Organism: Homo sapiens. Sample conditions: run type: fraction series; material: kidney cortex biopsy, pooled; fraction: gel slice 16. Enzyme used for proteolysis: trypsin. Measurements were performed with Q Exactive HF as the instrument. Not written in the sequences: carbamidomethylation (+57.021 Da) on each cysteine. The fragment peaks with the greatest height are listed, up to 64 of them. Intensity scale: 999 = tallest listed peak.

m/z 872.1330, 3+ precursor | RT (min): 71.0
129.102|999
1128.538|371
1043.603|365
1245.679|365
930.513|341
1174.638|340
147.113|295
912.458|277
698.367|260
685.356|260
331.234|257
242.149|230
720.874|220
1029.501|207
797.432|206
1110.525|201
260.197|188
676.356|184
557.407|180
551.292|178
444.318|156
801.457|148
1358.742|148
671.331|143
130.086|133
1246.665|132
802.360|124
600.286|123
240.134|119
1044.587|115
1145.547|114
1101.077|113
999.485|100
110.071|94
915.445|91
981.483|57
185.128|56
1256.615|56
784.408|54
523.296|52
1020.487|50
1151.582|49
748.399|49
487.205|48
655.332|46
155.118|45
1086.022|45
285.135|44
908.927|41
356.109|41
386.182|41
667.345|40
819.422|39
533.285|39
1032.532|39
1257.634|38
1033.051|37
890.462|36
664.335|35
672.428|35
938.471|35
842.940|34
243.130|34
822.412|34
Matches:
1) AGIATHFVDSEKLAMLEEDLLALK: confident
PTMs: none | Backbone bonds with an ion: 21 of 23 | Stretches of unproven order: A1-I3
Labelled peaks:
- imm H, 110.071
- y1-H2O, 129.102
- y1-NH3, 130.086
- y1, 147.113
- int(IA), 185.128
- b3, 242.149
- y2, 260.197
- int(HF), 285.135
- y3, 331.234
- int(THF), 386.182
- y4, 444.318
- int(LEED), 487.205
- a6, 523.296
- b6-H2O, 533.285
- b6, 551.292
- y5, 557.407
- y6, 672.428
- b13-H2O(2+), 676.356
- b13(2+), 685.356
- b7, 698.367
- b14(2+), 720.874
- b8, 797.432
- y7, 801.457
- b16(2+), 842.940
- b9, 912.458
- y8, 930.513
- b10-H2O, 981.483
- b10, 999.485
- b19-H2O(2+), 1020.487
- b19(2+), 1029.501
- y18(2+), 1032.532
- y9, 1043.603
- b20(2+), 1086.022
- y19(2+), 1101.077
- b11-H2O, 1110.525
- b11, 1128.538
- y20(2+), 1151.582
- y10, 1174.638
- y11, 1245.679
- b12, 1256.615
- y12, 1358.742